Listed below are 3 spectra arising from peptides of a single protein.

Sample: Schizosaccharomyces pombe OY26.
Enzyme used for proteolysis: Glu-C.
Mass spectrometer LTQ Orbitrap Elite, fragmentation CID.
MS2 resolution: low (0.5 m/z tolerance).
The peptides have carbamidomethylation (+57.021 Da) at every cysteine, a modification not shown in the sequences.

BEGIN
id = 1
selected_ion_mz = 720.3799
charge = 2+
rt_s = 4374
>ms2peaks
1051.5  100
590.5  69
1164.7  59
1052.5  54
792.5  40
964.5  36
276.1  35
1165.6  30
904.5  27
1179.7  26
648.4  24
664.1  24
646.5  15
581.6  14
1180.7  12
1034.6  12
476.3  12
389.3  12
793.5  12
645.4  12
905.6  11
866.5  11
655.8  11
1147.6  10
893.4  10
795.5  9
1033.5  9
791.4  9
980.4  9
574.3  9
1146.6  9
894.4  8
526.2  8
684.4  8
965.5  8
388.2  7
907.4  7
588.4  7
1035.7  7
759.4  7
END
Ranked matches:
1. LFKSGDFANAIKE 99%
Assigned peaks:
mz,ion
276.1,y2
389.3,y3 or b3
476.3,b4
574.3,y5
590.5,y11^2
645.4,y6
648.4,b6
664.1,y12^2
792.5,y7
793.5,y7 iso1
795.5,b7
866.5,b8
907.4,y8
964.5,y9
965.5,y9 iso1
980.4,b9
1033.5,b10-H2O or y10-H2O
1034.6,b10-NH3
1035.7,b10-NH3 iso1
1051.5,y10
1052.5,y10 iso1
1146.6,b11-H2O
1147.6,b11-NH3
1164.7,b11
1165.6,b11 iso1
1179.7,y11
1180.7,y11 iso1

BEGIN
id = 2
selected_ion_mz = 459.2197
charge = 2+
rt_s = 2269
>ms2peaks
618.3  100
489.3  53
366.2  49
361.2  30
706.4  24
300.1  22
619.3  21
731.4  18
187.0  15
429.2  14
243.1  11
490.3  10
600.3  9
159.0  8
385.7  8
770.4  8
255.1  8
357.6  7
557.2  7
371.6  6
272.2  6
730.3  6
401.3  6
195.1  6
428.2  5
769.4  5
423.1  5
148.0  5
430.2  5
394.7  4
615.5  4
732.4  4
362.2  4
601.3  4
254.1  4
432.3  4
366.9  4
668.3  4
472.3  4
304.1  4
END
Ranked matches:
1. DAIEQGRE 99%
Assigned peaks:
mz,ion
148.0,y1
159.0,a2
187.0,b2
272.2,a3
300.1,b3
304.1,y2
361.2,y3
362.2,y3 iso1
366.2,y6^2
385.7,b7^2
429.2,b4
430.2,b4 iso1
472.3,y4-NH3
489.3,y4
490.3,y4 iso1
557.2,b5
600.3,y5-H2O
618.3,y5
619.3,y5 iso1
731.4,y6
732.4,y6 iso1
770.4,b7

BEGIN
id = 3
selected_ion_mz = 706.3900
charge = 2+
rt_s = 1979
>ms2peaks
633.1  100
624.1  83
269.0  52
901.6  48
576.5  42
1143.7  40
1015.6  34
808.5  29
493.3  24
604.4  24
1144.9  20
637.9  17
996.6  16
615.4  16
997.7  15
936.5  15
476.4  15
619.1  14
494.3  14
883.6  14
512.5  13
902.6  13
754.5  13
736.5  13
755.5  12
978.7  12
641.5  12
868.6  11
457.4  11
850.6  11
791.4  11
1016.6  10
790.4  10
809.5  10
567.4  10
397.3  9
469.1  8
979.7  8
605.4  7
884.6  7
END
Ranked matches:
1. HMKNPTVKSKIE 99%
Assigned peaks:
mz,ion
269.0,b2
397.3,b3
476.4,y4
493.3,b4-H2O
512.5,b9^2
576.5,b10^2
604.4,y5
605.4,y5 iso1
624.1,b11-H2O^2
633.1,b11^2
637.9,y11^2
790.4,b7-H2O
791.4,b7-NH3
808.5,b7
809.5,b7 iso1
883.6,y8-H2O
901.6,y8
902.6,y8 iso1
936.5,b8
1015.6,y9
1016.6,y9 iso1
1143.7,y10
1144.9,y10 iso1

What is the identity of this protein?
Heat shock protein sti1 homolog (sti1, Q9USI5).

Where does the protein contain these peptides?
DAIEQGRE (323-330), LFKSGDFANAIKE (409-421), HMKNPTVKSKIE (569-580).

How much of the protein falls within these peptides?
33 of 591 amino acid residues (6%).